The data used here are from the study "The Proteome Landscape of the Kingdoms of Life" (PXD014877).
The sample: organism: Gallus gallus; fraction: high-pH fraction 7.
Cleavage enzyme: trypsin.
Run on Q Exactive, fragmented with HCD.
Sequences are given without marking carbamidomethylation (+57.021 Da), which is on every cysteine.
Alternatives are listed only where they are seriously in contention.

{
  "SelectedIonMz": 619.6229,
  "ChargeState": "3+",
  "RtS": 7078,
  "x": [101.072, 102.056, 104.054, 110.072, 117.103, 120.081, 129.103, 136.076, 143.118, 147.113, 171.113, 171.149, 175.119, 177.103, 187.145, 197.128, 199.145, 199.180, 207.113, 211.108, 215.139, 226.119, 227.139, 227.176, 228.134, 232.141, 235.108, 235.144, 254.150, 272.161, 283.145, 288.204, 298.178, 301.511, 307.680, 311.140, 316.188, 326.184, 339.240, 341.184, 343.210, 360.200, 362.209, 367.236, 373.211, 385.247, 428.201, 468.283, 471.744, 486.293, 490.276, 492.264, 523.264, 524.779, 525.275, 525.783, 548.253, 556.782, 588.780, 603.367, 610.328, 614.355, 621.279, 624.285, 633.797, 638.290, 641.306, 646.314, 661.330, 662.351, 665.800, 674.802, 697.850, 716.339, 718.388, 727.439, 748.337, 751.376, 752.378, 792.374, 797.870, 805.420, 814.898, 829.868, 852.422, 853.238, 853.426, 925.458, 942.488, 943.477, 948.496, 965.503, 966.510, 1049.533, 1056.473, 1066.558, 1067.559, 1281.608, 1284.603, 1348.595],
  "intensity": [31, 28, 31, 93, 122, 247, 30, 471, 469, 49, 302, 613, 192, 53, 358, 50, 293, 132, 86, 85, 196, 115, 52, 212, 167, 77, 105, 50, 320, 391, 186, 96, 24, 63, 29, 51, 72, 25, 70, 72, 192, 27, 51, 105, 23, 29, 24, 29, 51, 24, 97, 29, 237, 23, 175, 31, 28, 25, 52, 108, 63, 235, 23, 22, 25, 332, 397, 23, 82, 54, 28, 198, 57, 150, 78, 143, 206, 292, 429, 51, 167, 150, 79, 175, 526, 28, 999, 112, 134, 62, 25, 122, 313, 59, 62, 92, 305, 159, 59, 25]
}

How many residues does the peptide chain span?
The peptide is 16 residues long.

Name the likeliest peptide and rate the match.
VVYFGDSM[+15.9949]HSDIFPAR, probability 90%

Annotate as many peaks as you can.
y1 175.12
y3 343.21
y4 490.28
y5 603.37
y6 718.39
y7 805.42
y8 942.49
y8++ 471.74
y10++ 588.78
y12 1348.60
y12++ 674.80
y13++ 748.34
y14++ 829.87
b2 199.15
b3 362.21
y3-NH3 326.18
y8-NH3 925.46
y10-CH4SO++ 556.78
y12-CH4SO 1284.60
y12-H2O++ 665.80
y13-CH4SO++ 716.34
y14-CH4SO++ 797.87
a2 171.15
M immonium 104.05
H immonium 110.07
F immonium 120.08
Y immonium 136.08

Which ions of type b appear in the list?
b2 and b3.

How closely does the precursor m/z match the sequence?
Error -5.1 ppm vs. calculated m/z 619.6260.

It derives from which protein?
5'-nucleotidase domain-containing protein 1 (NT5DC1, Q5TFE4, Homo sapiens), residues 308 to 323 (not unique: other genes encoding it, 1).

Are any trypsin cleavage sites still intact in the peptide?
It has none.